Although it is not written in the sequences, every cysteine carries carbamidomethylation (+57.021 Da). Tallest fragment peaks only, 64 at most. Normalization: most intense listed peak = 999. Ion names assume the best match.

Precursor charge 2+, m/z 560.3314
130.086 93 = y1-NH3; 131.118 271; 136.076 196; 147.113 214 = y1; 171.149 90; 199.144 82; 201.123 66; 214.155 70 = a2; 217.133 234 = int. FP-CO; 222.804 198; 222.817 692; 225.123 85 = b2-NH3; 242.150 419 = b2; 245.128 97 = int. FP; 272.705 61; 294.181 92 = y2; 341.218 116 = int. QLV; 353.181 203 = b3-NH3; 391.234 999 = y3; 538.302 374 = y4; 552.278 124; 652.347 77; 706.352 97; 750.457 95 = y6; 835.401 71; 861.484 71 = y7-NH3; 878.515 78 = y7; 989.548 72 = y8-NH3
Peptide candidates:
* LQQLVFPFK | 99%
Theoretical neutral mass: 1118.6488 Da
Precursor mass error: -0.5 ppm
Intensity explained: 62%
Bonds covered: 6 of 8
Protein's organism: Cajanus cajan
Measured neutral mass: 1118.648 Da
Stretches of unproven order: L1-Q2, L4-V5

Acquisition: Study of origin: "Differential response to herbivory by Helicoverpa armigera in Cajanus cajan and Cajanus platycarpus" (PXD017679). Sampled organism(s): Cajanus cajan. Recorded for this sample: material: leaf. The proteins were cleaved with trypsin. Measurements were performed with Q Exactive HF as the instrument.